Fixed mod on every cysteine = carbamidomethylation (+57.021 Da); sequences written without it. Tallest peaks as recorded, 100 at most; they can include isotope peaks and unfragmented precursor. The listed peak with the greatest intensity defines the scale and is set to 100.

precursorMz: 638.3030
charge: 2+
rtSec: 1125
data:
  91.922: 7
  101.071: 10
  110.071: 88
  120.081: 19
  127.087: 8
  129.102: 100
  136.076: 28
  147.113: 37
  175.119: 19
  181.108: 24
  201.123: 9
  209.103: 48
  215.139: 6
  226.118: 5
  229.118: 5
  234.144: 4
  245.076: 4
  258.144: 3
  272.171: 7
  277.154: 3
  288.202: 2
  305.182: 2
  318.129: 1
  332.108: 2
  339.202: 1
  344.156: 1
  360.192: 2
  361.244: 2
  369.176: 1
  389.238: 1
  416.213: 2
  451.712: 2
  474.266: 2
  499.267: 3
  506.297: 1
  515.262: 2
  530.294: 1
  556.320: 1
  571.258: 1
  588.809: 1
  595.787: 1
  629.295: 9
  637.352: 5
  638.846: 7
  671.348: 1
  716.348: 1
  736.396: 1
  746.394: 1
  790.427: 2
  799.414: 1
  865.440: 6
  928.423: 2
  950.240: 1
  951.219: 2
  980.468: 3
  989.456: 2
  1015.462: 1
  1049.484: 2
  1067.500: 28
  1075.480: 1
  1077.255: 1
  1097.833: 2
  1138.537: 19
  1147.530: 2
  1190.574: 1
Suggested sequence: HASDEVYLGER
Match confidence: probable
Calculated monoisotopic mass: 1274.5891 Da; Explained intensity: 53%; Precursor neutral mass: 1274.591 Da
Fragment ions: 110.071 is Imm-H, 136.076 is Imm-Y, 175.119 is y1, 181.108 is a2, 201.123 is internal-EV-CO, 209.103 is b2, 229.118 is internal-EV, 245.076 is internal-DE, 277.154 is internal-YL, 332.108 is internal-SDE, 344.156 is y3-NH3, 360.192 is y6-NH3 2+, 474.266 is y4, 629.295 is parent-H2O 2+, 736.396 is y6, 865.440 is y7, 980.468 is y8, 1049.484 is y9-H2O, 1067.500 is y9, 1138.537 is y10

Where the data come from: The enzyme used for digestion was trypsin. The instrument in this experiment was Q Exactive HF.